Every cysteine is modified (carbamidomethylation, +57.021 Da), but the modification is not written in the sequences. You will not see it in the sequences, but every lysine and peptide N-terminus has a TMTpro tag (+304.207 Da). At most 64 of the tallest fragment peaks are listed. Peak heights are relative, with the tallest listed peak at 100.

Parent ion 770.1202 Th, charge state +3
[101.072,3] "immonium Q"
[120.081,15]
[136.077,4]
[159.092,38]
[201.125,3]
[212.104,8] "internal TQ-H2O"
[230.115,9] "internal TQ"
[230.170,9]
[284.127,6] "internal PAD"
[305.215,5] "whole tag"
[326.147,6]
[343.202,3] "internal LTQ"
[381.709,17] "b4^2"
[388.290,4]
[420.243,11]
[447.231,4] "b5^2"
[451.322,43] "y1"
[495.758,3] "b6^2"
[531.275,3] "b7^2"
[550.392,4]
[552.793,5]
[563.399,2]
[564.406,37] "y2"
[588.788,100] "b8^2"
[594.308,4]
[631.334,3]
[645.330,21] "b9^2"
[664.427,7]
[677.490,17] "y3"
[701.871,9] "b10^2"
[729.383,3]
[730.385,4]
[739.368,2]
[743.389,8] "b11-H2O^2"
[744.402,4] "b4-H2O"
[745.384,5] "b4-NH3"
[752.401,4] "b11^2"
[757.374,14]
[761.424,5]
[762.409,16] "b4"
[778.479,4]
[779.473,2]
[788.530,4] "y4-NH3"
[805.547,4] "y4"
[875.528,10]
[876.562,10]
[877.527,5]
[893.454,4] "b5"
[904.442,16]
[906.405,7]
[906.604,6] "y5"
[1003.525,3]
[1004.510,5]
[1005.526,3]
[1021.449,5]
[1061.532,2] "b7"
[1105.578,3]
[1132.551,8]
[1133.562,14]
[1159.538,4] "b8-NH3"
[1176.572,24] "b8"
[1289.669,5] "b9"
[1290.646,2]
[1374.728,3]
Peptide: RGEDMPADILTQILK (strong)
Chemical formula: C89[13C]14H176N22[15N]4O30S | Theoretical neutral mass: 2307.3117 Da | Explained intensity: 61%

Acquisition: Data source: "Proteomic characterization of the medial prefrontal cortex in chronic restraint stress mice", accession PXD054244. Sample origin: Mus musculus. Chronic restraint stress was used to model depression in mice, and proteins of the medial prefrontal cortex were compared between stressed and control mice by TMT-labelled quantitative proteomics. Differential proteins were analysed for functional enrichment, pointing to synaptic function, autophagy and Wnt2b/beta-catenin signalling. Recorded for this sample: material: medial prefrontal cortex. Proteolytic enzyme: trypsin. Instrument | Orbitrap Fusion Lumos.